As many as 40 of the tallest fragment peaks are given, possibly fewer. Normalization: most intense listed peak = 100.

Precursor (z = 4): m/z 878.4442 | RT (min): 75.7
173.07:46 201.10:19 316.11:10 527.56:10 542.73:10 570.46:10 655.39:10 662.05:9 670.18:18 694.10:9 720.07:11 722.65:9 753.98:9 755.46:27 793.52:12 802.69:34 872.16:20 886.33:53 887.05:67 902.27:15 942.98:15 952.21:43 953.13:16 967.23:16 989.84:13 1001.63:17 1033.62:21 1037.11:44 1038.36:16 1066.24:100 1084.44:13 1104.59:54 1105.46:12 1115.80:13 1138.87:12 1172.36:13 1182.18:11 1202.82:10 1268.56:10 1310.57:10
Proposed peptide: TVDPSDSRVPLTAVAVMPAPHTSITMASSDSTLR [0.90]
Mods: none
Molecular formula: C148H248N42O52S2
Calculated monoisotopic mass: 3509.7494 Da
Share of listed intensity explained: 61%
Bond coverage: 10 of 33
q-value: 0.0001
From protein: WD repeat-containing protein 81 (Wdr81, Q5ND34)
Taxon: Mus musculus
Precursor neutral mass: 3509.748 Da
Stretches of unproven order: T1-V2, S5-V14, P18-A19, H21-T25, M26-R34
Assignments: 173.07 [a2], 201.10 [b2], 316.11 [b3], 720.07 [b14++], 753.98 [y14++], 755.46 [b15++], 802.69 [y15++], 886.33 [y17++], 942.98 [y18-H2O++], 952.21 [y18++], 967.23 [y9], 1001.63 [y19++], 1033.62 [y30+++], 1037.11 [y20++], 1066.24 [y31+++], 1104.59 [y32+++], 1268.56 [y12 or b12]

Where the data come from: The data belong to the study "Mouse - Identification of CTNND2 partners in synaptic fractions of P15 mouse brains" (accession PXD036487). Origin (species): Mus musculus. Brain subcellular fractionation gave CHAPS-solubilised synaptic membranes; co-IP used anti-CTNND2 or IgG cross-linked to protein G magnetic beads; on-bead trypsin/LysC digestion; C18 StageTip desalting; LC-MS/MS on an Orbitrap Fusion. Sample details: strain: Swiss; material: brain synaptic membrane fraction; time: postnatal day 15. Proteolysis was carried out with trypsin. Acquisition details: instrument Orbitrap Fusion, fragmentation HCD. Expect fragment mass errors of up to 0.5 m/z.